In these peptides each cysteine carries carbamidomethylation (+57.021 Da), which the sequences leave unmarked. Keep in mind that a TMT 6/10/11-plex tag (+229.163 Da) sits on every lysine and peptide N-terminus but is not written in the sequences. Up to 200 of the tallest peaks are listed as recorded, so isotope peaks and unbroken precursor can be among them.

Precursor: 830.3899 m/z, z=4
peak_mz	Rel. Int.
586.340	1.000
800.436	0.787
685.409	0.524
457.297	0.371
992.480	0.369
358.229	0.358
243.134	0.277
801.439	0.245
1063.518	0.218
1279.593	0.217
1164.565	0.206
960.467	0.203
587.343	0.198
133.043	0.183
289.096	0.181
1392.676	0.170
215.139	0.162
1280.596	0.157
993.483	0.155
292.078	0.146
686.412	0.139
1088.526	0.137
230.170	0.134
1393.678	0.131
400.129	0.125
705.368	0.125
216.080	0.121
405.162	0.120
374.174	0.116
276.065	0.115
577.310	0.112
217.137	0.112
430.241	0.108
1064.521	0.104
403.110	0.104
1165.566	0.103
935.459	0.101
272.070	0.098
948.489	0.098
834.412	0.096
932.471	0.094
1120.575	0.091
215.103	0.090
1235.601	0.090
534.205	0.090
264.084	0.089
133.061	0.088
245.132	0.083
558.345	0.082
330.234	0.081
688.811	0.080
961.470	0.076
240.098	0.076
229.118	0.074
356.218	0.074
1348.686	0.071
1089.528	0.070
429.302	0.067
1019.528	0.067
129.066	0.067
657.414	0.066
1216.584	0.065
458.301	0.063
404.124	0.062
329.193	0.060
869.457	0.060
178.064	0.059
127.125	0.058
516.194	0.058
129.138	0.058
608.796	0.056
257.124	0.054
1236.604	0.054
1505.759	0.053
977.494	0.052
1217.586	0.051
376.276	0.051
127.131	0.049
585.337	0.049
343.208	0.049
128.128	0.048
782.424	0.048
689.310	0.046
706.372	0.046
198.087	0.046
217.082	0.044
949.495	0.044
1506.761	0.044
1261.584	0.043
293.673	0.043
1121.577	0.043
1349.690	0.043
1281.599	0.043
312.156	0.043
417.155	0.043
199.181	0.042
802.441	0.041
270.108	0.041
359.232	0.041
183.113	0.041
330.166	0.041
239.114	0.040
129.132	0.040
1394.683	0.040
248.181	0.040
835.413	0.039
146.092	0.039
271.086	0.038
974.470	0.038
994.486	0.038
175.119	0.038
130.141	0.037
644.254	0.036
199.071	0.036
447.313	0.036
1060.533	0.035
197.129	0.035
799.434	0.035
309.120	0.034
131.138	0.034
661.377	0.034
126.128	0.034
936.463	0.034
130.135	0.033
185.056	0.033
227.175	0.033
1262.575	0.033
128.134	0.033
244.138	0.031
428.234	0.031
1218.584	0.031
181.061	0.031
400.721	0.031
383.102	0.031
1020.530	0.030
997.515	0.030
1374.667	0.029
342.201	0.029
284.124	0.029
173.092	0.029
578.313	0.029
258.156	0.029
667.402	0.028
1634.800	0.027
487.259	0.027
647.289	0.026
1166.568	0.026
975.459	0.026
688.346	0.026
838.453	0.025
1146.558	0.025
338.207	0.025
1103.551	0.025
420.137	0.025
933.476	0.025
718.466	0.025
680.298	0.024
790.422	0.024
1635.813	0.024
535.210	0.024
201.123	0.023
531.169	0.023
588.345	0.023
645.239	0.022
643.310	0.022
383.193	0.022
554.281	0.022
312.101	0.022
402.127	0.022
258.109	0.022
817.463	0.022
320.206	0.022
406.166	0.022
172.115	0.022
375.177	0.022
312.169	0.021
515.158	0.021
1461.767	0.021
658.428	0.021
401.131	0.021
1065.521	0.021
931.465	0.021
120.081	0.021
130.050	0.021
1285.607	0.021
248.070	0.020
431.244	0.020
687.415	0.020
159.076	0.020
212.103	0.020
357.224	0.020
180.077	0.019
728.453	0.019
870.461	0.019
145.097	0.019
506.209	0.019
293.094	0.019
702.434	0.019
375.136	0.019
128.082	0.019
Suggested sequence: QVEVDCQQCMLEILDTAGTEQFTAM[+15.9949]R
ID confidence: 80%
Runners-up: QVEVDCQQCM[+15.9949]LEILDTAGTEQFTAMR [10%]
Species: Homo sapiens | Precursor neutral mass: 3317.530 Da
Marked peaks (first sequence): 175.119 -> y1, 358.229 -> b1, 457.297 -> b2, 586.340 -> b3, 685.409 -> b4, 800.436 -> b5, 960.467 -> b6, 1088.526 -> b7, 1216.584 -> b8, 258.156 -> y2-64, 329.193 -> y3-64, 430.241 -> y4-64, 577.310 -> y5-64, 312.156 -> y5-18^2+, 705.368 -> y6-64, 834.412 -> y7-64, 935.459 -> y8-64, 992.480 -> y9-64, 1063.518 -> y10-64, 1164.565 -> y11-64, 1279.593 -> y12-64, 1392.676 -> y13-64, 1505.759 -> y14-64, 1634.800 -> y15-64, 667.402 -> b4-18, 782.424 -> b5-18, 330.234 -> a1, 429.302 -> a2, 558.345 -> a3, 657.414 -> a4, 932.471 -> a6, 1060.533 -> a7, 330.166 -> int. LDT, 338.207 -> int. LEI-18, 342.201 -> int. ILD, 356.218 -> int. LEI, 374.174 -> int. MLE, 375.136 -> int. VDC, 404.124 -> int. DCQ, 405.162 -> int. CML, 417.155 -> int. CQQ, 420.137 -> int. QCM, 487.259 -> int. MLEI, 534.205 -> int. CMLE, 120.081 -> Imm-F, 133.043 -> Imm-C(cam), 230.170 -> cleaved tag, 126.128 -> tag reporter, 127.125 -> tag reporter, 127.131 -> tag reporter, 128.128 -> tag reporter, 128.134 -> tag reporter, 129.132 -> tag reporter, 129.138 -> tag reporter, 130.135 -> tag reporter, 130.141 -> tag reporter, 131.138 -> tag reporter, 357.224 -> int. LEI iso1, 359.232 -> b1 iso1, 375.177 -> int. MLE iso1, 406.166 -> int. CML iso1, 431.244 -> y4-64 iso1, 458.301 -> b2 iso1, 535.210 -> int. CMLE iso1, 578.313 -> y5-64 iso1, 587.343 -> b3 iso1, 588.345 -> b3 iso2, 686.412 -> b4 iso1, 687.415 -> b4 iso2, 706.372 -> y6-64 iso1, 801.439 -> b5 iso1, 802.441 -> b5 iso2, 835.413 -> y7-64 iso1, 933.476 -> a6 iso1, 936.463 -> y8-64 iso1, 961.470 -> b6 iso1, 993.483 -> y9-64 iso1, 994.486 -> y9-64 iso2, 1064.521 -> y10-64 iso1, 1065.521 -> y10-64 iso2, 1089.528 -> b7 iso1, 1165.566 -> y11-64 iso1, 1166.568 -> y11-64 iso2, 1217.586 -> b8 iso1, 1218.584 -> b8 iso2, 1280.596 -> y12-64 iso1, 1281.599 -> y12-64 iso2, 1393.678 -> y13-64 iso1, 1394.683 -> y13-64 iso2, 1506.761 -> y14-64 iso1, 1635.813 -> y15-64 iso1

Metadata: Species sampled: Homo sapiens. Sample details: material: lung tissue; clinical group: never-smoker lung adenocarcinoma without EGFR or ALK alteration; extract: tryptic peptides, high-pH reversed-phase fraction, global proteome; fraction: 3. Protease: trypsin. MS2 spectra: HCD, acquired on Q Exactive.